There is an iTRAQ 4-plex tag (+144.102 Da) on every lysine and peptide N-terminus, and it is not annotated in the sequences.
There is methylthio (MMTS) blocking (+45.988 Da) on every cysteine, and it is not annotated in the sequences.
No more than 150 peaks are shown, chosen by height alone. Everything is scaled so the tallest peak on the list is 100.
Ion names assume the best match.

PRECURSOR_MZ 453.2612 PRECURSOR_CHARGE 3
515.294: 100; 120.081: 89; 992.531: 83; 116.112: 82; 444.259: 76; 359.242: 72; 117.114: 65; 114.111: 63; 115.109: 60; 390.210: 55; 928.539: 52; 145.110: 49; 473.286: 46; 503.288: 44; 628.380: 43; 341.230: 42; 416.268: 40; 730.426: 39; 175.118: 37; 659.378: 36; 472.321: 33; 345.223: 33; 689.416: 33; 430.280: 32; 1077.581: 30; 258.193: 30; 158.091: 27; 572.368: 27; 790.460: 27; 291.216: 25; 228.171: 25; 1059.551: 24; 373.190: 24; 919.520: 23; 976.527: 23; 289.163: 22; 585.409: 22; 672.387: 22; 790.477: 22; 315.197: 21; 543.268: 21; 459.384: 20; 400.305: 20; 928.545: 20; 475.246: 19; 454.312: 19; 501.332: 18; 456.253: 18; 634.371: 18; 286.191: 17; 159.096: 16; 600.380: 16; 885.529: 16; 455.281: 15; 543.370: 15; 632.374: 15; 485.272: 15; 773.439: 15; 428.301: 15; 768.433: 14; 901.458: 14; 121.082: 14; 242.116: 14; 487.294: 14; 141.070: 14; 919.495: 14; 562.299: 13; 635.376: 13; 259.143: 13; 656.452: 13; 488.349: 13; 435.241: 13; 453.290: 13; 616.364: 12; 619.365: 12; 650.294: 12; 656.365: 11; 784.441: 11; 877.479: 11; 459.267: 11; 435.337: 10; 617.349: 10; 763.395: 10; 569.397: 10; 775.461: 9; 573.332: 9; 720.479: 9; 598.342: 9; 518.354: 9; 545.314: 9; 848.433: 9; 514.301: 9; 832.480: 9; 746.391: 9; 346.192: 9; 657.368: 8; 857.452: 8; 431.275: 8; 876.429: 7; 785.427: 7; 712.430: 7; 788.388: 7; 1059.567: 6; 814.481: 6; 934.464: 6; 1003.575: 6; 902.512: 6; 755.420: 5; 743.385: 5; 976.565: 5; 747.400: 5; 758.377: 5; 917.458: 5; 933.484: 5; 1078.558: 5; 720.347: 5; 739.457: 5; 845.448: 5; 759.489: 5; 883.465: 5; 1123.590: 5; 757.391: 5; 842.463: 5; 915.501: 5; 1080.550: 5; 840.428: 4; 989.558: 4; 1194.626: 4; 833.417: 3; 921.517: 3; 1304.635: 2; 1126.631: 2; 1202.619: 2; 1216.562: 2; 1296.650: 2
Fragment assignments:
  175.118 y1
  345.223 y3
  473.286 y4
  659.378 y6
  730.426 y7
  258.193 b1
  444.259 b3
  515.294 b4
  628.380 b5
  885.529 b8
  158.091 y1-NH3
  456.253 y4-NH3
  768.433 b7-H2O
  416.268 a3
  600.380 a5
  145.110 whole tag
  114.111 tag reporter
  115.109 tag reporter
  116.112 tag reporter
  117.114 tag reporter
Putative peptide: LGEALASVQAVR
Confidence: 0.99
Modifications: only the fixed ones | Molecular formula: C56[13C]3H104N17[15N]O18 | Calculated mass: 1356.7847 Da | Intensity explained: 34% | Cleavages seen: 8 of 11 | Protein: Large ribosomal RNA subunit accumulation protein YceD (DN052_16245, A0A2W1JZM6) | Species: Acidithiobacillus ferrooxidans | Measured neutral mass: 1356.762 Da | Order not shown by the fragments: G2-E3, S7-V8, A10-V11

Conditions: Sample: Acidithiobacillus ferrooxidans ATCC 53993. Cells washed, sonicated; proteins precipitated, reduced (TCEP), alkylated (MMTS), trypsin-digested, iTRAQ 4-plex labelled (114 control, 115 adapted 100 mM CdSO4, 116 75 mM CdSO4 shock), pooled; nanoLC C18 250 min gradient, TripleTOF 5600 IDA. Protease for the digest: trypsin. Source instrument: TripleTOF 5600.